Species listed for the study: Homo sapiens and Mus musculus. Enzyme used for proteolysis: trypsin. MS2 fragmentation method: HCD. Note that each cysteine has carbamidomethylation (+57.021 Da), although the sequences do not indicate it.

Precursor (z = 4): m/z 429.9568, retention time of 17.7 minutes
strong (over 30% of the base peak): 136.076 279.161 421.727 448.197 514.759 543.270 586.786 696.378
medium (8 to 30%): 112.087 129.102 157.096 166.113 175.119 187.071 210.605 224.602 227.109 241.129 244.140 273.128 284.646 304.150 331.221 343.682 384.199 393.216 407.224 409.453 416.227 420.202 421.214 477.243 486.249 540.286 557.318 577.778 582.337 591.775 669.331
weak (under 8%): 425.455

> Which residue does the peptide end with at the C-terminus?
Arginine [R].

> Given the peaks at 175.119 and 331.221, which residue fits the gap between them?
The gap equals 156.102 and corresponds to arginine (R), which has a residue mass of 156.101.

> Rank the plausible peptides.
#1 SRM(+15.99)GPSGGEGVEPERR | 99%

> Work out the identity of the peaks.
112.087 R-NH3 immonium
129.102 int GV-CO
157.096 int GV
166.113 y(2) 2+
175.119 y(1)
187.071 int GE
224.602 b(4) 2+
244.140 b(2)
273.128 b(5) 2+
279.161 y(4) 2+
331.221 y(2)
343.682 y(5) 2+
384.199 b(4)-CH4SO
393.216 y(6) 2+
420.202 a(4)
421.727 y(7) 2+
425.455 p-H2O 4+
448.197 b(4)
477.243 y(8)-H2O 2+
486.249 y(8) 2+
514.759 y(9) 2+
540.286 y(4)-NH3
543.270 y(10) 2+
557.318 y(4)
577.778 y(11)-H2O 2+
586.786 y(11) 2+
669.331 y(5)-NH3

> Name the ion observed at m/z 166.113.
The signal at m/z 166.113 corresponds to y(2) 2+, namely the last 2 residues (RR), charge 2+.

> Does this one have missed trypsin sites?
2: after R2 and R15.

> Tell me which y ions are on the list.
y1, y2, y4, y5, y6, y7, y8, y9, y10 and y11.

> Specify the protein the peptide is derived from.
LIM and SH3 domain protein 1 (Lasp1, Q61792, Mus musculus), residues 129 to 144.